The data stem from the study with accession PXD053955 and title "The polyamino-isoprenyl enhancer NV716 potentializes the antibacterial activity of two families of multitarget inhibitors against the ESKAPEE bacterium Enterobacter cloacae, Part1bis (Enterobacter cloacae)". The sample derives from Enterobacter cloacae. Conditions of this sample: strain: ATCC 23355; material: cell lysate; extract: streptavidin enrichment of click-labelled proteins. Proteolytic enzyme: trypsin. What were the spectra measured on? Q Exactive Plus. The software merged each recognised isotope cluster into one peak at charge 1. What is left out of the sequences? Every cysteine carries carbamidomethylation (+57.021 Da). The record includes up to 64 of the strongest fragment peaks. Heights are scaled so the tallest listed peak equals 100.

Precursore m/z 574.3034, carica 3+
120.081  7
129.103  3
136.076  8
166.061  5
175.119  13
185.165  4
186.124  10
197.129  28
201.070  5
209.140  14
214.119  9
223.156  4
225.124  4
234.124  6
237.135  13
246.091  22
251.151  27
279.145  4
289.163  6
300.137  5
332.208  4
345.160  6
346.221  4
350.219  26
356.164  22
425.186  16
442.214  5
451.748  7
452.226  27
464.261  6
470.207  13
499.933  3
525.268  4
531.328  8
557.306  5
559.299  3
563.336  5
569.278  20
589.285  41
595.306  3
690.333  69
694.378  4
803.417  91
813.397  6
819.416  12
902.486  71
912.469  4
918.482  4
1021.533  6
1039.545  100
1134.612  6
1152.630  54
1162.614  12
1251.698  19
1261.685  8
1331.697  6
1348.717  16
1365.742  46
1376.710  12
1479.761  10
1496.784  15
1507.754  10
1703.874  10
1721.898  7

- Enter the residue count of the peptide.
  14 residues.

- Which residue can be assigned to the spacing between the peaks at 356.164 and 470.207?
  That is a gap of 114.043, so it matches asparagine (N) (residue mass 114.043).

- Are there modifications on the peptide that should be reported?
  Reportable modification: yes; cyclisation to pyroglutamate on the N-terminus.

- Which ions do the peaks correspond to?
  * 136.08 = immonium Y
* 175.12 = y1+
* 186.12 = NV-CO internal
* 197.13 = a2+
* 209.14 = HV-CO internal
* 214.12 = NV internal
* 223.16 = LH-CO internal
* 225.12 = b2+
* 237.14 = HV internal
* 246.09 = MN internal
* 251.15 = LH internal
* 289.16 = y2+
* 345.16 = MNV internal
* 350.22 = VLH internal
* 356.16 = b3+
* 442.21 = a4+
* 451.75 = y7++
* 452.23 = y3+
* 464.26 = NVLH internal
* 470.21 = b4+
* 569.28 = b5+
* 589.29 = y4+
* 690.33 = y5+
* 803.42 = y6+
* 819.42 = b7+
* 902.49 = y7+
* 918.48 = b8+
* 1021.53 = y8-H2O+
* 1039.55 = y8+
* 1134.61 = y9-H2O+
* 1152.63 = y9+
* 1251.70 = y10+
* 1348.72 = y11-NH3+
* 1365.74 = y11+
* 1479.76 = y12-NH3+
* 1496.78 = y12+

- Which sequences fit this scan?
  [Gln->pyro-Glu]-QLMNVLHVITHYNR, probability 99%

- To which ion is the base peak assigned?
  What appears at m/z 1039.545 is y8+, namely the last 8 residues (HVITHYNR), charge 1+.